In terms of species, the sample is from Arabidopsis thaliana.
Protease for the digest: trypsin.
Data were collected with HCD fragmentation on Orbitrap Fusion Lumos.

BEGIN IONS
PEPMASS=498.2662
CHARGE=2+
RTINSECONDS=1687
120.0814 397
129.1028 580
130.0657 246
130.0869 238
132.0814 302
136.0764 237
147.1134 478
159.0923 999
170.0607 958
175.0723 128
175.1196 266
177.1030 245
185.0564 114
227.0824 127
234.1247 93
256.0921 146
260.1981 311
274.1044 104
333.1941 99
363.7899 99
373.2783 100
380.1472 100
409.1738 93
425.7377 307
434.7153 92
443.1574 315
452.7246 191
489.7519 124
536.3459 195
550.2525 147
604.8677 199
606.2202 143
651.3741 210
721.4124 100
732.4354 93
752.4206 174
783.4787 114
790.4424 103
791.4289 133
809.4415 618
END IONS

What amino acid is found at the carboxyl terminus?
K, that is, lysine.

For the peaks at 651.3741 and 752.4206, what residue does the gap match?
A residue mass of 101.0477, that of threonine (T), matches the observed gap of 101.0465.

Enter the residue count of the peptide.
8 amino acid residues.

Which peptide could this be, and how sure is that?
WGTDYLLK
Conf.: almost certain
Alternatives: none

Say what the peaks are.
129.1028 y1-H2O; 130.0869 y1-NH3; 136.0764 imm Y; 147.1134 y1; 159.0923 imm W; 256.0921 int. GTD-H2O; 260.1981 y2; 274.1044 int. GTD; 373.2783 y3; 380.1472 int. TDY; 489.7519 p-NH3(2+); 536.3459 y4; 651.3741 y5; 752.4206 y6; 791.4289 y7-H2O; 809.4415 y7

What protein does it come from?
Endoglucanase 8 (CEL1, Q9CAC1), residues 120 to 127.

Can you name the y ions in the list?
y1, y2, y3, y4, y5, y6 and y7.

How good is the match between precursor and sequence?
The m/z calculates to 498.2635, so the error is +5.5 ppm.

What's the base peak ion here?
m/z 159.0923 = imm W; the immonium ion of tryptophan.